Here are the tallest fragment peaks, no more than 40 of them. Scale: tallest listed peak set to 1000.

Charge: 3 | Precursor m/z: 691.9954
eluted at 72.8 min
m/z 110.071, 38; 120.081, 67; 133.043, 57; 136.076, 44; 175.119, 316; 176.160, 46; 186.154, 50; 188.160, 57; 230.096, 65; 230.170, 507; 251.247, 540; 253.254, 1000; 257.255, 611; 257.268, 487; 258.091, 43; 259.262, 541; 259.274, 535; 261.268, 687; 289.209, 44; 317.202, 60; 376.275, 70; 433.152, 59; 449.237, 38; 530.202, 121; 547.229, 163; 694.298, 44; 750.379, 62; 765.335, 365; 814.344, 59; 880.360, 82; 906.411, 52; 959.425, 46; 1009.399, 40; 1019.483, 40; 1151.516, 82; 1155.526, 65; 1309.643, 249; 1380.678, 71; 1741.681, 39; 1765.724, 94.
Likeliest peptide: [+229.1629]-SC[+57.0215]GSSK[+229.1629]EDAFPC[+57.0215]DR - 99%
Calculated mass: 2072.9661 Da
Share of listed intensity explained: 30%
Backbone bonds with an ion: 7 of 13
Protein match: protein-synthesizing GTPase (MGAL_10B062823, A0A8B6F9L7)
Protein's organism: Mytilus galloprovincialis
Observed mass: 2072.964 Da
Order not fixed by the main ion series: C2-K6, P11-D13
Annotated peaks: y1 +R 175.119, y4 +PC[+57.0215]D 547.229, y5 +F 694.298, y6 +A 765.335, y7 +D 880.360, y8 +E 1009.399, b1 +[+229.1629]-S 317.202, b8 1309.643, b9 +A 1380.678, y3-NH3 433.152, y4-NH3 530.202, a1 289.209, a2 449.237, imm(F) 120.081, imm(C(cam)) 133.043, tag ion 230.170

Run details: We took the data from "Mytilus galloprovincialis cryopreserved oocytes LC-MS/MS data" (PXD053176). The sample was taken from Mytilus galloprovincialis. Sample details: material: oocytes; multiplexed conditions: seawater control, DMSO 1.5 M, ethylene glycol 1.5 M, each cryoprotectant with flash freezing or monitored slow freezing; fraction: 3. enzyme=trypsin. The instrument in this experiment was LTQ Orbitrap Elite.